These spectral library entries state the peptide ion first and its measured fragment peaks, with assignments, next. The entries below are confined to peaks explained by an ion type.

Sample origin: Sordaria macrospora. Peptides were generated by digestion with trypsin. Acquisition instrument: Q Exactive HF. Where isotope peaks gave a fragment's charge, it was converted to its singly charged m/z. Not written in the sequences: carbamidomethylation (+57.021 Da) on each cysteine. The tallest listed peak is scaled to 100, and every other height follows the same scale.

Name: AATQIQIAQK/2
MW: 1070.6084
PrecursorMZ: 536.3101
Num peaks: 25
84.045 73 Imm-Q-17
84.082 53 Imm-K-17
86.097 90 Imm-L/I
101.072 46 Imm-Q
115.087 66 a2
129.103 100 y1-18
130.087 34 y1-17
143.082 89 b2
147.114 66 y1
157.134 13 internal IA-28
185.129 21 internal IA
212.105 23 internal TQ-18
226.120 18 b3-18
230.114 62 internal TQ
242.151 15 internal QI
257.163 14 y2-18
258.147 13 y2-17
275.170 17 y2
346.210 25 y3
459.295 23 y4
570.326 16 y5-17
587.352 19 y5
700.433 60 y6
811.464 13 y7-17
828.488 13 y7
Confidence in the match: confident

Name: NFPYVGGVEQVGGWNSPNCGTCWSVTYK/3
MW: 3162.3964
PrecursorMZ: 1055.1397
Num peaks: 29
233.128 58 internal PY-28
234.125 90 a2
244.107 6 b2-18
261.122 91 internal PY
301.130 25 internal WN
310.176 45 y2
342.141 6 b3-17
343.161 6 internal GGVE
359.172 21 b3
360.192 31 internal PYV
372.135 8 internal PNC
411.225 100 y3
474.235 16 internal WSVT
505.208 6 b4-17
510.291 22 y4
522.233 6 b4
573.301 8 internal PYVGGV
593.304 6 a5
597.328 49 y5
621.306 14 b5
783.400 27 y6
943.432 18 y7
1044.478 11 y8
1101.493 42 y9
1190.577 6 b11
1261.528 8 y10
1375.573 6 y11
1472.642 29 y12
1559.639 5 y13
Confidence in the match: confident